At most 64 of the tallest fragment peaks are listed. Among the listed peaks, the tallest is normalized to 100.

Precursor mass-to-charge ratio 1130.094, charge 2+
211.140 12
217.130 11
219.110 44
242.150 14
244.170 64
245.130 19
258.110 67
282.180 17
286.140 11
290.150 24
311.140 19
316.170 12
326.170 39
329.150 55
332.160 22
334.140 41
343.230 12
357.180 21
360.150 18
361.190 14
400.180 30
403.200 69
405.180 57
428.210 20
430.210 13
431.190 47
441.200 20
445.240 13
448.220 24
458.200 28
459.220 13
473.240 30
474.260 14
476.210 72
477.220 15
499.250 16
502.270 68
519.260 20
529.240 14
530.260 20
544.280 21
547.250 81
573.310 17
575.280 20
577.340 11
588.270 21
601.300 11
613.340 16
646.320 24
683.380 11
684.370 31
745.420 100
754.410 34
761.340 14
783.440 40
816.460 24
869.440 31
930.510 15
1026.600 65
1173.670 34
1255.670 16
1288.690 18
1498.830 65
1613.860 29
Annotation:
ion	m/z
b2	219.11
internal AAV	242.15
y2	244.17
internal FP	245.13
internal ADA	258.11
internal PLA	282.18
internal AVD	286.14
b3	290.15
internal DPI	326.17
internal PAY	332.16
internal FAD	334.14
y3	343.23
internal APAY	403.20
b4	405.18
internal DPID	441.20
a5	448.22
b5-H2O	458.20
internal PIDF	473.24
b5	476.21
a6	519.26
b6-H2O	529.24
b6	547.25
y5	577.34
b7	646.32
internal PIDFPL	683.38
y7	745.42
b8	761.34
y8	816.46
y10	1026.60
y11	1173.67
y12	1288.69
y14	1498.83
y15	1613.86
Best candidate: AFADAAVDPIDFPLAPAYAVPK, probability 0.99
Calculated mass: 2258.1623 Da; Intensity explained: 63%; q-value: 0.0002; Organism: Rattus norvegicus; Measured neutral mass: 2258.173 Da; Cleavage: one end was not made by the enzyme; Stretches of unproven order: A1-F2, P9-I10, P13-L14, P16-A17, Y18-A19, P21-K22

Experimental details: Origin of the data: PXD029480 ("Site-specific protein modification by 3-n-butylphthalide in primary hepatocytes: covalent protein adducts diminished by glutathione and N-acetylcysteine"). Sample organism: Rattus norvegicus. The sample was digested using trypsin. Acquisition was done on Q Exactive HF-X.